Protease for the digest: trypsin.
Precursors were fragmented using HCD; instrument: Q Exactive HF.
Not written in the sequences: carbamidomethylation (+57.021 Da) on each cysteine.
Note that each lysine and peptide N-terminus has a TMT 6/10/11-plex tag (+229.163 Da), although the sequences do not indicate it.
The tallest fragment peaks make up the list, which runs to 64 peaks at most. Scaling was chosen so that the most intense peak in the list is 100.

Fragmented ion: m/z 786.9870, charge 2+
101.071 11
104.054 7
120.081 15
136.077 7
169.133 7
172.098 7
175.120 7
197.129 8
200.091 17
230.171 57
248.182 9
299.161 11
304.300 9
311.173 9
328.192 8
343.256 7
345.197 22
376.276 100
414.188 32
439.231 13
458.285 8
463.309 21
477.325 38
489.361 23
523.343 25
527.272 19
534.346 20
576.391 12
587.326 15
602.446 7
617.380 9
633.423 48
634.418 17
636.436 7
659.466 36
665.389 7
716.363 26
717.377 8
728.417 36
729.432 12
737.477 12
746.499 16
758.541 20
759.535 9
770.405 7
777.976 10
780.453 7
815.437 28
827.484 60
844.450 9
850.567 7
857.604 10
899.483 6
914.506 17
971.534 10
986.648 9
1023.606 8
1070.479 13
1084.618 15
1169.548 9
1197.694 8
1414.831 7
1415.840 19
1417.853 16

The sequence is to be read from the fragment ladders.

The precursor at m/z 786.9870, charge 2+, has a neutral mass of 1571.959 Da.

y-ion series, C-terminus onward, starting at 19.018 (water plus a proton):
y1 376.276: +357.258 = K(+229.16)
y2 489.361: +113.085 = L/I
y3 602.446: +113.085 = L/I
y4 659.466: +57.020 = G
y5 758.541: +99.075 = V
y6 857.604: +99.063 = V
y7 986.648: +129.044 = E
Whole peptide (MH+) minus the last y ion: 586.32 = an unassigned stretch

For the b series, read from the N-terminus and start from a proton (1.007):
b1 345.197: +344.190 = D with the terminal +229.16
b2 458.285: +113.088 = L/I
b3 587.326: +129.041 = E
b4 716.363: +129.037 = E
b5 815.437: +99.074 = V
b6 914.506: +99.069 = V
b7 971.534: +57.028 = G
b8 1084.618: +113.084 = L/I
b9 1197.694: +113.076 = L/I
From the final b ion to the whole peptide (MH+ minus water): 357.26 = K(+229.16)

The matched sequence, DLEEVVGLLK, has a theoretical mass of 1571.954 Da. The mass differences alone cannot distinguish L from I.

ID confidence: 99%
Marked peaks: {"230.171": "cleaved tag", "345.197": "b1", "376.276": "y1", "458.285": "b2", "489.361": "y2", "587.326": "b3", "602.446": "y3", "659.466": "y4", "716.363": "b4", "758.541": "y5", "777.976": "precursor-H2O 2+", "815.437": "b5", "857.604": "y6", "914.506": "b6", "971.534": "b7", "986.648": "y7", "1084.618": "b8", "1197.694": "b9"}